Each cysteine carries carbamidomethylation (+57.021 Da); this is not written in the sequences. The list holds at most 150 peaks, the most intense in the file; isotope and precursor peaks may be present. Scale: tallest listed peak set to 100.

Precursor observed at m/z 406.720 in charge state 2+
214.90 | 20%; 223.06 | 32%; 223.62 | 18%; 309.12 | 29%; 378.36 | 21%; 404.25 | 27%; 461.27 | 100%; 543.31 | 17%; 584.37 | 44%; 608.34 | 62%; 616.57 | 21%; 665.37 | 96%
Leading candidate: FGFGGK(lac)K (75%); FGFGGKK(lac) (15%)
Protein match: Probable rRNA-processing protein EBP2 (EBNA1BP2, Q99848) | Location: 248-254 | Species: Homo sapiens | Precursor neutral mass: 811.425 Da
Annotation for the first candidate: y3 = 404.25 | y4 = 461.27 | y5 = 608.34 | y6 = 665.37

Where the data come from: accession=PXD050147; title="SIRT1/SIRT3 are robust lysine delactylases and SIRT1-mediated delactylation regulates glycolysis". This sample is of Homo sapiens origin. HepG2 cell lysates were digested in solution with trypsin. Peptides were enriched with pan anti-Kla or pan anti-Kac antibody beads in NETN buffer, eluted with 0.1% TFA, and analysed label-free on a Q Exactive HF. The sample: strain: HepG2; material: cells; health: hepatoblastoma; genotype: wild type; extract: lysine lactylation peptide enrichment (pan anti-Kla). The digestion used trypsin. The instrument in this experiment was Q Exactive HF; ions were fragmented by HCD.